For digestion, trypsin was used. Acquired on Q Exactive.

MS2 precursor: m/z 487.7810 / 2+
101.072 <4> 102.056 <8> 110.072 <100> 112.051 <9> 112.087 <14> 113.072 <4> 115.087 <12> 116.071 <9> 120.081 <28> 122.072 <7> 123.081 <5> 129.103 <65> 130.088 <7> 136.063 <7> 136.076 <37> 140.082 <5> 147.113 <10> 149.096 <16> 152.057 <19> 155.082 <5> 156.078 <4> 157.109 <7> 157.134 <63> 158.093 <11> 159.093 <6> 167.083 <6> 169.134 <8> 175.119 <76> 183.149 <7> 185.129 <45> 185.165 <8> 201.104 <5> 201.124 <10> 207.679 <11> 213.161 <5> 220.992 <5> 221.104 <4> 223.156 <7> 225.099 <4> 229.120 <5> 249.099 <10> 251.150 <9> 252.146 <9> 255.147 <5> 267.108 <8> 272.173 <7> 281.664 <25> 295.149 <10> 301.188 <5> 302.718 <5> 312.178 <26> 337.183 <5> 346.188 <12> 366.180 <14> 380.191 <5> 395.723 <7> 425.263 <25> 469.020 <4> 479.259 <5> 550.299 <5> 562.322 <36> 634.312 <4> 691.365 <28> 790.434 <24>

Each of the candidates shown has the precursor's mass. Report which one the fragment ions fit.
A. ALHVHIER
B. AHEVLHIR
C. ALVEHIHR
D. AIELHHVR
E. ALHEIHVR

C (ALVEHIHR).

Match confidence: 0.99
Fragment matches:
ion	m/z
immonium E	102.06
immonium H	110.07
immonium R-NH3	112.09
y1-H2O	157.11
a2	157.13
y1-NH3	158.09
y1	175.12
b2	185.13
internal-LV-CO	185.17
internal-VE-CO	201.12
internal-LV	213.16
internal-HI-CO	223.16
internal-VE	229.12
internal-EH-H2O	249.10
internal-HI	251.15
internal-EH	267.11
y4^2	281.66
y2-NH3	295.15
y2	312.18
y5-H2O^2	337.18
y5^2	346.19
internal-VEH	366.18
internal-EHI	380.19
y6^2	395.72
y3	425.26
internal-LVEH	479.26
b5	550.30
y4	562.32
y5	691.37
y6	790.43